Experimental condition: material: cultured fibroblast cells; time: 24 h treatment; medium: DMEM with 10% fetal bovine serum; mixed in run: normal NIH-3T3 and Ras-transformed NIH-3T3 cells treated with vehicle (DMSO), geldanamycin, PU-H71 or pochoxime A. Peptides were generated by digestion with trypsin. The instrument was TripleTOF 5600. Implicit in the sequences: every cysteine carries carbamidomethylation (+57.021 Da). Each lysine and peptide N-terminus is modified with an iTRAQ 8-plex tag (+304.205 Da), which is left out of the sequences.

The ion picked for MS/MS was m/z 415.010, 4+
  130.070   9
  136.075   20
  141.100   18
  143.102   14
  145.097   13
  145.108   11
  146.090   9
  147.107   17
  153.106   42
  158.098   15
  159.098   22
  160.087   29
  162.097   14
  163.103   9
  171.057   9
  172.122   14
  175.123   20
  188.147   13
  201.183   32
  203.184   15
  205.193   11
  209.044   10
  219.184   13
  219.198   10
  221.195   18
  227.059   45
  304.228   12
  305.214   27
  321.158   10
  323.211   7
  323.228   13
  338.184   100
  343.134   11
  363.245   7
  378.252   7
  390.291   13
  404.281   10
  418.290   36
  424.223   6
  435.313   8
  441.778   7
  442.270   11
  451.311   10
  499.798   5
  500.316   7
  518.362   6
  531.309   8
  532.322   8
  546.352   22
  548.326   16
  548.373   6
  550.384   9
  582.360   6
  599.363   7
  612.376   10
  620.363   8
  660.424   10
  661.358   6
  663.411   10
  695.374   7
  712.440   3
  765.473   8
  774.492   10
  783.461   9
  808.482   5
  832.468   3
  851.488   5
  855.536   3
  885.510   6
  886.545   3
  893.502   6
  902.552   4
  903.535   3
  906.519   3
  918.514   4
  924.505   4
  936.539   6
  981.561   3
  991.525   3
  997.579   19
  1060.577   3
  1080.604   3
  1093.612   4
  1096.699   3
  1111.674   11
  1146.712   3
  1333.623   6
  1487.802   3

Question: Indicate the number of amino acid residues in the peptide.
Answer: 8 residues.

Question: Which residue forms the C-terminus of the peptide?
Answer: R, that is, arginine.

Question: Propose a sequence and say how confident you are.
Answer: LQLIKDYR (95%)

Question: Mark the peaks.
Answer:
* 136.075 = immonium Y
* 305.214 = tag ion
* 321.158 = y2-NH3
* 338.184 = y2
* 418.290 = b1
* 499.798 = y5 2+
* 518.362 = a2
* 546.352 = b2
* 620.363 = y7 2+
* 660.424 = b6 2+
* 885.510 = y4
* 981.561 = y5-NH3
* 1111.674 = y6

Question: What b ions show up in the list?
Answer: b1, b2 and b6.

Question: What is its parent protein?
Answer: 14-3-3 protein theta (Ywhaq, P68254), residues 76 to 83.